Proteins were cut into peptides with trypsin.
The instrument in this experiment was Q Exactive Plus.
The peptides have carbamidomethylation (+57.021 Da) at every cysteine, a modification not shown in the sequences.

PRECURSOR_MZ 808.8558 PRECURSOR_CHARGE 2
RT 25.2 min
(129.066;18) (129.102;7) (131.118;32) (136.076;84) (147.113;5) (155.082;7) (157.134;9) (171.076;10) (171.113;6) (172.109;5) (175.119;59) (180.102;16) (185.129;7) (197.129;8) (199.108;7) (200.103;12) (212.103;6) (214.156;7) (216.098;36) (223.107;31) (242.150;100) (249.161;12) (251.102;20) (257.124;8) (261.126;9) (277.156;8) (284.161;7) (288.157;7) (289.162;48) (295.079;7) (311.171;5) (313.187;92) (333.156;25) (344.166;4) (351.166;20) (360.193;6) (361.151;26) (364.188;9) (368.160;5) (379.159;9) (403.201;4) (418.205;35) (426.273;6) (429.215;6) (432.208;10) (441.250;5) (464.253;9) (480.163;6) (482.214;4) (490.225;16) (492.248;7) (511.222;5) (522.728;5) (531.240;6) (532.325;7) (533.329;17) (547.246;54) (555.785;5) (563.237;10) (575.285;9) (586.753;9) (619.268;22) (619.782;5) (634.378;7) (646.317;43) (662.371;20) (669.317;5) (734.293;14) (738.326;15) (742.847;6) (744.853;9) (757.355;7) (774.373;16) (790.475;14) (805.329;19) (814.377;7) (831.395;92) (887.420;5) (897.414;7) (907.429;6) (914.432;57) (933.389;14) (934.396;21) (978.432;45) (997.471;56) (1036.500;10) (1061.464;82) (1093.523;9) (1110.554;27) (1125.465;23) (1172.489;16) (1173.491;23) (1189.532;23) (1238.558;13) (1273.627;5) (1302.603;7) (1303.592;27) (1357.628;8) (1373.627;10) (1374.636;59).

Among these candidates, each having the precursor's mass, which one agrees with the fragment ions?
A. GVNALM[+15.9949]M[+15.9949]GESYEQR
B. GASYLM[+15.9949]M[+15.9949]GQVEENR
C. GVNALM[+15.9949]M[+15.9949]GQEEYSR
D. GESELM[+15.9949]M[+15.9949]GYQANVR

B; GASYLM[+15.9949]M[+15.9949]GQVEENR. Ion matches (b and y): 1 for A, 16 for B, 2 for C and 1 for D.

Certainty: almost certain
Annotation: 831.395 [y7] | 136.076 [immonium Y] | 1061.464 [y9-CH4SO] | 175.119 [y1] | 914.432 [y8-CH4SO] | 547.246 [y4] | 289.162 [y2] | 978.432 [y8] | 646.317 [y5] | 216.098 [b3] | 418.205 [y3] | 361.151 [b4-H2O] | 1125.465 [y9] | 351.166 [a4] | 129.066 [b2] | 774.373 [y6] | 1238.558 [y10] | 563.237 [y9²⁺] | 364.188 [int(SYL)] | 575.285 [b6-CH4SO] | 379.159 [b4] | 464.253 [a5] | 814.377 [y7-NH3] | 492.248 [b5] | 757.355 [y6-NH3] | 531.240 [y9-CH4SO²⁺] | 619.782 [y10²⁺] | 511.222 [int(SYLM[+15.9949])]
Probable second peptide in the scan: IQALQQQADEAEDR (2+, m/z 807.89): 242.150 [b2] | 313.187 [b3] | 426.273 [b4] | 490.225 [y4] | 619.268 [y5] | 734.293 [y6] | 805.329 [y7] | 933.389 [y8] | 1373.627 [y12]